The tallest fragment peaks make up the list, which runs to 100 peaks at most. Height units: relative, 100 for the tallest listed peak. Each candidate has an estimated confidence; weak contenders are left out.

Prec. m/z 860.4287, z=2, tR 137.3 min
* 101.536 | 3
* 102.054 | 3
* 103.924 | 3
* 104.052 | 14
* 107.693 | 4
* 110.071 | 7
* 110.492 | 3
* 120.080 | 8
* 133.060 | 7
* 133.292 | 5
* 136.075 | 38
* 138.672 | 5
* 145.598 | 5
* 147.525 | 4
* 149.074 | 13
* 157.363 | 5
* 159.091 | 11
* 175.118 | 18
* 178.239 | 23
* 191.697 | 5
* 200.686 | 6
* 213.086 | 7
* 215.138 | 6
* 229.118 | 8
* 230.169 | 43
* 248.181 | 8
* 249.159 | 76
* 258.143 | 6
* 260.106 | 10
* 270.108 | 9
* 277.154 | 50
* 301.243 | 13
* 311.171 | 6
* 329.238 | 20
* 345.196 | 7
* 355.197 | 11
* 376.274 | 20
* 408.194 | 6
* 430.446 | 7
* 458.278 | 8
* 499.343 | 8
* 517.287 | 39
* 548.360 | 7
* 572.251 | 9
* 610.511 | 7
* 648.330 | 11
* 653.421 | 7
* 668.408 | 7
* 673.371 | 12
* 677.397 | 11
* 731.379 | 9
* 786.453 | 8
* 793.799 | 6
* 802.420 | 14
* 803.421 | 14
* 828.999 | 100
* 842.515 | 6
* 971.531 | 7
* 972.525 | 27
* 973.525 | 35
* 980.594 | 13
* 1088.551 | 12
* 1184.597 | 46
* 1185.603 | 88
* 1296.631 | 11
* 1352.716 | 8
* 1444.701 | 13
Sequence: YIMQPDGLAVDWVGR (99%)
Molecular formula: C78H118N20O22S
Calculated monoisotopic mass: 1718.8450 Da
Share of listed intensity explained: 36%
Bond coverage: 9 of 14
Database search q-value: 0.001
Source protein: EGF-like domain-containing protein (LRP2, A0ABI8A380)
Order not shown by the fragments: Y1-I2, P5-D6, G7-L8, W12-G14
Peak identities:
104.05  M immonium
136.08  Y immonium
159.09  W immonium
175.12  y1
249.16  a2
270.11  internal PDG
277.15  b2
408.19  b3
517.29  y4
731.38  y6
802.42  y7
803.42  y7 isotope
972.53  y9
1088.55  b10
1184.60  y11

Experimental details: Sample origin: Felis catus. Sample details: material: kidney cortex. The digesting enzyme was trypsin. MS instrument: Orbitrap Fusion Lumos.